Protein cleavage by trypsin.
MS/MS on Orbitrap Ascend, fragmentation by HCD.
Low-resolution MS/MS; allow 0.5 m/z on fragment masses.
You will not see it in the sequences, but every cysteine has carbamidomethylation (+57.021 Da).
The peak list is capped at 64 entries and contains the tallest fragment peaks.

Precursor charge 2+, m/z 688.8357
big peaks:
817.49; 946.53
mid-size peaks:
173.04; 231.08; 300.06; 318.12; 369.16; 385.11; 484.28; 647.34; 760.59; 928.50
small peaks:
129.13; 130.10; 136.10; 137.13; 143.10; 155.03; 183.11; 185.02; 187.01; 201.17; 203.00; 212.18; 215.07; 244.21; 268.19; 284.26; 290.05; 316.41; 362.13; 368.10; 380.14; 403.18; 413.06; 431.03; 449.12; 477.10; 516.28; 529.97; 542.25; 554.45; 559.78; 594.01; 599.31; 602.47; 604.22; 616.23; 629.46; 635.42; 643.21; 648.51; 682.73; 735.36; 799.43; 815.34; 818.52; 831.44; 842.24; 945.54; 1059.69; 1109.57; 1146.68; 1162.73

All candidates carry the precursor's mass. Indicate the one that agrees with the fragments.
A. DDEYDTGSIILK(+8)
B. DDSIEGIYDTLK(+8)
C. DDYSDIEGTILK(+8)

B
Looking at matched b and y ions, we get 5 for A, 16 for B and 6 for C.

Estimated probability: 0.99
Peak assignments:
y(1) 155.03
y(2) 268.19
y(3) 369.16
y(4) 484.28
y(5) 647.34
y(6) 760.59
y(7) 817.49
y(8) 946.53
y(9) 1059.69
y(10) 1146.68
b(2) 231.08
b(3) 318.12
b(10) 1109.57
y(5)-H2O 629.46
y(7)-H2O 799.43
y(8)-H2O 928.50
b(3)-H2O 300.06
b(4)-H2O 413.06
b(5)-H2O 542.25
b(6)-H2O 599.31
a(2) 203.00
a(3) 290.05
a(4) 403.18
Y immonium 136.10
y(5) isotope 648.51
y(7) isotope 818.52